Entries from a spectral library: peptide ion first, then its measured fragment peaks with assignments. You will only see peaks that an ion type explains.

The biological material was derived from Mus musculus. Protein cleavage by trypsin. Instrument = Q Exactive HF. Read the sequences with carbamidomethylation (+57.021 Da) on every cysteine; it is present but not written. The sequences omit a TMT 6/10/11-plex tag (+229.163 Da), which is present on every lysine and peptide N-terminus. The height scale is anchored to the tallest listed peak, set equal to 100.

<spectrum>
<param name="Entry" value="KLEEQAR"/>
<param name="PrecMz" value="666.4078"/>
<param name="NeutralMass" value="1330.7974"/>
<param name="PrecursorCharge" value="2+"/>
<mz>158.093 175.119 229.130 230.170 246.156 374.215 479.802 503.257 543.831 559.433 579.351 587.427 657.894 745.384 829.554 958.596 1058.660 1086.656</mz>
<intensity>12 61 5 100 6 24 26 23 19 4 5 21 18 16 12 13 5 9</intensity>
<annotation>"y1-NH3" "y1" "y2-NH3" "whole tag" "y2" "y3" "b4^2" "y4" "b5^2" "a1" "b6^2" "b1" "precursor-NH3^2" "y6" "b3" "b4" "a5" "b5"</annotation>
</spectrum>
Reliability: firm, 99%

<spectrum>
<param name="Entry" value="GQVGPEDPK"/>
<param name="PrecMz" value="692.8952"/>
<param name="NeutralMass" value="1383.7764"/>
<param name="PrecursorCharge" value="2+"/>
<mz>230.170 259.197 287.191 376.275 387.254 399.149 415.250 473.328 486.323 514.318 571.340 588.355 769.440 797.435 814.449 871.470 894.456 895.435 912.462</mz>
<intensity>100 1 14 21 18 1 36 99 21 18 11 1 2 2 1 5 3 2 29</intensity>
<annotation>"whole tag" "a1" "b1" "y1" "a2" "int(GPED)" "b2" "y2" "a3" "b3" "b4" "y3" "a6" "b6" "y5" "y6" "b7-H2O" "b7-NH3" "b7"</annotation>
</spectrum>
Reliability: firm, 99%

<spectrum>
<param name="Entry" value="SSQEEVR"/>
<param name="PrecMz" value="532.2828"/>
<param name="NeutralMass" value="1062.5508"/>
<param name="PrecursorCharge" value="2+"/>
<mz>157.108 158.092 175.119 216.098 230.170 241.082 257.161 259.092 274.187 289.207 317.202 327.129 345.140 376.239 387.150 403.229 404.234 474.182 504.297 514.281 633.340 660.329 661.335 747.362 762.383 790.377</mz>
<intensity>4 40 100 14 73 10 17 6 98 10 17 4 6 7 4 16 21 4 14 5 26 5 65 9 25 46</intensity>
<annotation>"y1-H2O" "y1-NH3" "y1" "int(SQ)" "whole tag" "int(EE-H2O)" "y2-NH3" "int(EE)" "y2" "a1" "b1" "int(SQE-H2O)" "int(SQE)" "a2" "int(QEE)" "y3" "b2" "int(SQEE)" "a3" "b3-H2O" "a4" "y5" "b4" "y6" "a5" "b5"</annotation>
</spectrum>
Reliability: firm, 98%